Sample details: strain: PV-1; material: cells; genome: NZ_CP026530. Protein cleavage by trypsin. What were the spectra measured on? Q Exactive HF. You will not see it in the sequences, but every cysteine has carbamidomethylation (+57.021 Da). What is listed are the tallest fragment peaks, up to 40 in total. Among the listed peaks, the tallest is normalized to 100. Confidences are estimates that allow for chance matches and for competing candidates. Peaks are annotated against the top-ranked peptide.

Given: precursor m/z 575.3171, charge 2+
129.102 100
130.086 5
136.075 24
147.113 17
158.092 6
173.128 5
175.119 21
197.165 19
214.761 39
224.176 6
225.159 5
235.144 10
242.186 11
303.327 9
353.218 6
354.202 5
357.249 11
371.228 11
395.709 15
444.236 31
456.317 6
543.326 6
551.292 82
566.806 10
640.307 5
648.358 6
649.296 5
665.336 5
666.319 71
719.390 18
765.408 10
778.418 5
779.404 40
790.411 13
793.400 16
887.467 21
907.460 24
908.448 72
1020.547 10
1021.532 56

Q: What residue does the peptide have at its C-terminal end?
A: Arginine, R.

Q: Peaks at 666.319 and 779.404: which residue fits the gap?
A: The difference is 113.085, which corresponds to leucine or isoleucine (L/I), residue mass 113.084.

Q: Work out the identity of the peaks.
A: 175.119 y1, 551.292 y5, 666.319 y6, 779.404 y7, 908.448 y8, 1021.532 y9, 242.186 b2, 371.228 b3, 158.092 y1-NH3, 649.296 y6-NH3, 224.176 b2-H2O, 225.159 b2-NH3, 353.218 b3-H2O, 354.202 b3-NH3, 566.806 precursor-NH3++, 136.075 imm(Y)

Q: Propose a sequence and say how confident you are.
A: KLEIN(deam)GVGYR (confidence 0.99)